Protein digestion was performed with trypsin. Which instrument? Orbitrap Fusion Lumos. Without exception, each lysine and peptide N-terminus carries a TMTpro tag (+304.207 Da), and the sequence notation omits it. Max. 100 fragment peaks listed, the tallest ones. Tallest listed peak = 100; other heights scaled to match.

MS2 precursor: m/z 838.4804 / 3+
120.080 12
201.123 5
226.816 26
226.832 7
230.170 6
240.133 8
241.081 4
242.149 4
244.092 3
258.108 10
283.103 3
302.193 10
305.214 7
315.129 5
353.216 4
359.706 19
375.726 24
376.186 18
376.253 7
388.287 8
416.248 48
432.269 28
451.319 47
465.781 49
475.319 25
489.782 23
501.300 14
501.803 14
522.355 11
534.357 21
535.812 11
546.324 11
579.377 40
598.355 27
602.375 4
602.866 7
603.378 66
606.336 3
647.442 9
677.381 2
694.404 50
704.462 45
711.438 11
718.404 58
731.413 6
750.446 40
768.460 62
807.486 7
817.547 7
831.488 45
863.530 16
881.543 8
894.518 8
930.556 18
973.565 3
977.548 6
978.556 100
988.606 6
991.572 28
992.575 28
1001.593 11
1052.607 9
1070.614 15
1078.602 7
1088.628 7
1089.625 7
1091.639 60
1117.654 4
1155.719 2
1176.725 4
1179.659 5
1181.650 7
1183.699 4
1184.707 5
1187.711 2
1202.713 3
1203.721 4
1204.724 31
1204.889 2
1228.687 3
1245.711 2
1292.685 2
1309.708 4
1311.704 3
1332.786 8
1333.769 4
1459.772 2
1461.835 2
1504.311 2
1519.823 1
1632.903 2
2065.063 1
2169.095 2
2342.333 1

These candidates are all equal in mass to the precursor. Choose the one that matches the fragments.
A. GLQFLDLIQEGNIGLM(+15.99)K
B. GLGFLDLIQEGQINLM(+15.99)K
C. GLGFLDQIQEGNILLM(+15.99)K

A
Matches among the b and y ions: 18 for A, 4 for B and 4 for C.

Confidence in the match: 99%
Assigned peaks:
ion	m/z
b6	978.556
b3	603.378
y4	768.460
b7	1091.639
y1	451.319
y4-CH4SO	704.462
b4	750.446
b8	1204.724
y2	598.355
b2	475.319
y6-NH3²⁺	489.782
y2-CH4SO	534.357
FLD internal	376.186
b5	863.530
imm(F)	120.080
y3	711.438
QE internal	258.108
y3-CH4SO	647.442
y7	1052.607
y5	881.543
b9	1332.786
y5-CH4SO	817.547
whole tag	305.214
y8	1181.650
y7-CH4SO	988.606
QEG internal	315.129
y9	1309.708
LQ internal	242.149
y8-CH4SO	1117.654
a8	1176.725
y9-NH3	1292.685
b10	1461.835
b12	1632.903
y9-CH4SO	1245.711